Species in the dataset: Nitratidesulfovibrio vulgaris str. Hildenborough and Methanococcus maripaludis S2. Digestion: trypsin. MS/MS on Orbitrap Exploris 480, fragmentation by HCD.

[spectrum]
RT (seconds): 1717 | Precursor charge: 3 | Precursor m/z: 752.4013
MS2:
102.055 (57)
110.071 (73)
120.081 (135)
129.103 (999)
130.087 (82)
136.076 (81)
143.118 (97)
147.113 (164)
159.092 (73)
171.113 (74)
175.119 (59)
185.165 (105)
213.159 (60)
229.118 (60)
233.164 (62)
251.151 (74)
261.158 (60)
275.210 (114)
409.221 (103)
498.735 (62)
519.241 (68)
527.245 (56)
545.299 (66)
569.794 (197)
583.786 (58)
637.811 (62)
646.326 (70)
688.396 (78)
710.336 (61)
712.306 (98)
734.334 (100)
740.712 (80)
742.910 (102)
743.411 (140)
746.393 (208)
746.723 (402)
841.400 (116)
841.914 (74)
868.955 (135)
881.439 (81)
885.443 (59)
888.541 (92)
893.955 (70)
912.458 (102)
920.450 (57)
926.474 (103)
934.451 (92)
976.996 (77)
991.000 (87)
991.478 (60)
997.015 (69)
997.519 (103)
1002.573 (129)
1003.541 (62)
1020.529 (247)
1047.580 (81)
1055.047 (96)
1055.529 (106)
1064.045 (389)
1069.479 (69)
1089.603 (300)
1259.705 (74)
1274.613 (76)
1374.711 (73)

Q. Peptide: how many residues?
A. It has 20 residues.

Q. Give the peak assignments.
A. {"147.113": "y1 +K", "275.210": "y2 +K", "888.541": "y7", "1002.573": "y8 +N", "1089.603": "y9 +S", "545.299": "y9(2+)", "1259.705": "y11 +GI", "1374.711": "y12 +D", "868.955": "y15(2+) +SFK", "926.474": "y16(2+) +D", "976.996": "y17(2+) +T", "1020.529": "y18(2+) +S", "1064.045": "y19(2+) +S", "519.241": "b5", "881.439": "b8 +SFK", "498.735": "b9(2+) +D", "527.245": "b10(2+) +G", "583.786": "b11(2+) +I", "841.400": "b16(2+)", "934.451": "b17(2+) +W", "991.000": "b18(2+) +L", "1055.047": "b19(2+) +K", "129.103": "y1-H2O", "130.087": "y1-NH3", "742.910": "y13-H2O(2+)", "743.411": "y13-NH3(2+)", "1055.529": "y19-NH3(2+)", "746.393": "prec-H2O(3+)", "746.723": "prec-NH3(3+)", "143.118": "int. GI-CO", "171.113": "int. GI", "120.081": "F immonium", "159.092": "W immonium"}

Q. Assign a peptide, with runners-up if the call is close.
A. {"KSSTDSFKDGISNSINWLKK": 0.99}

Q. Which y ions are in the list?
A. y1, y2, y7, y8, y9, y11, y12, y15, y16, y17, y18 and y19.

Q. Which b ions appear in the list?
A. b5, b8, b9, b10, b11, b16, b17, b18 and b19.

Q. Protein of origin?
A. NYN domain-containing protein (MMP1050, Q6LYE1, Methanococcus maripaludis), residues 196 to 215.